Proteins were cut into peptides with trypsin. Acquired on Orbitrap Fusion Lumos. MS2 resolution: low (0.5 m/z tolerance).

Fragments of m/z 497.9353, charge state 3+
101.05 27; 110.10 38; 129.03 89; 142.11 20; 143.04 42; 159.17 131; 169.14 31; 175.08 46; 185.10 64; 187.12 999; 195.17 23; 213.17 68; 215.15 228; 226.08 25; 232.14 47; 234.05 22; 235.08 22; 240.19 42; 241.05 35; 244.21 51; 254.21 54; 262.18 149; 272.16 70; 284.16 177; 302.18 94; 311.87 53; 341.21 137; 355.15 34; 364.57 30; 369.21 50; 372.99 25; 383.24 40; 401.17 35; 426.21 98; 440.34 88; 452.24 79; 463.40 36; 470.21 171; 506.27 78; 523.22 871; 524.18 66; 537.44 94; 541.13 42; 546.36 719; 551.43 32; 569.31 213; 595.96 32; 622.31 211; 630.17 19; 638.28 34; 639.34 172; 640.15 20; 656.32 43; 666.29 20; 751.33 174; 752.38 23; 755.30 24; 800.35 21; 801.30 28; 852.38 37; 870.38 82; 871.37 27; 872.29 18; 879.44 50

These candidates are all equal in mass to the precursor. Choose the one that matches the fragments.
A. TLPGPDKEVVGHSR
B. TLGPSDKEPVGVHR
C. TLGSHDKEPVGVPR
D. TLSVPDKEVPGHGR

Candidate D: TLSVPDKEVPGHGR. A count of matched b and y ions gives 7 for A, 10 for B, 4 for C and 20 for D.

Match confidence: confident, 99%
Matched peaks:
- imm. H, 110.10
- y_1, 175.08
- y_3^2+, 185.10
- a_2, 187.12
- b_2, 215.15
- y_2, 232.14
- y_5^2+, 262.18
- b_3-H2O, 284.16
- b_3, 302.18
- y_3, 369.21
- b_4-H2O, 383.24
- b_4, 401.17
- y_4, 426.21
- y_8^2+, 440.34
- a_5, 470.21
- y_5-NH3, 506.27
- y_5, 523.22
- y_5 13C, 524.18
- y_10-H2O^2+, 537.44
- y_10^2+, 546.36
- y_11^2+, 595.96
- y_6, 622.31
- y_12^2+, 639.34
- y_7, 751.33
- y_7 13C, 752.38
- b_8-H2O, 852.38
- b_8, 870.38
- b_8 13C, 871.37
- y_8, 879.44